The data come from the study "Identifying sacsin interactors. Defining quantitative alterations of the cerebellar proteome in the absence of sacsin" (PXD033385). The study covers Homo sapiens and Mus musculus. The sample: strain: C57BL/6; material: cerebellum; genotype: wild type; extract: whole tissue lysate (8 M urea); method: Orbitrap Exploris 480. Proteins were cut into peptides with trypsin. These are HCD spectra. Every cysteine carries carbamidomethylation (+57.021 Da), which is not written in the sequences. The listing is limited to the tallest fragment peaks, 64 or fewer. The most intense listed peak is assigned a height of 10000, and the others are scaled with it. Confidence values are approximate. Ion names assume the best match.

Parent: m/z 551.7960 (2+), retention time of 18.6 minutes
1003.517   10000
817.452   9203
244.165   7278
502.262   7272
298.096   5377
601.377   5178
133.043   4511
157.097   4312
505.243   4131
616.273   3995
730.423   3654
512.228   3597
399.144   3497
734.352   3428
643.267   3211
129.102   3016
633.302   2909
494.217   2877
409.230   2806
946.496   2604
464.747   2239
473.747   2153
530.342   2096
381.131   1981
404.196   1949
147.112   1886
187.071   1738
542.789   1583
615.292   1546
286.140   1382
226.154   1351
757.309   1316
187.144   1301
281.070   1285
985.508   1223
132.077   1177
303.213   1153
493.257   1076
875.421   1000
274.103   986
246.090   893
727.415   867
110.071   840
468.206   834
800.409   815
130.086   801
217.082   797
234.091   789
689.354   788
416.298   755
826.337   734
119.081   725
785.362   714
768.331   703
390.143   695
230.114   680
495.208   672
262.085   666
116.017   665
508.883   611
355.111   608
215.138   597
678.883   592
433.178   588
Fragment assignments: 147.11 [y1] | 303.21 [y2] | 416.30 [y3] | 530.34 [y4] | 601.38 [y5] | 730.42 [y6] | 817.45 [y7] | 409.23 [y7(2+)] | 946.50 [y8] | 473.75 [y8(2+)] | 1003.52 [y9] | 502.26 [y9(2+)] | 157.10 [b2] | 286.14 [b3] | 130.09 [y1-NH3] | 464.75 [y8-H2O(2+)] | 985.51 [y9-H2O] | 493.26 [y9-H2O(2+)] | 129.10 [a2] | 542.79 [parent-H2O(2+)] | 187.07 [int. GE] | 217.08 [int. ES] | 274.10 [int. GES]
Best hit: VGESEANIRK - 99%
Monoisotopic mass: 1101.5778 Da; Intensity explained: 48%; Bonds covered: 9 of 9; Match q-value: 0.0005; Stretches of unproven order: none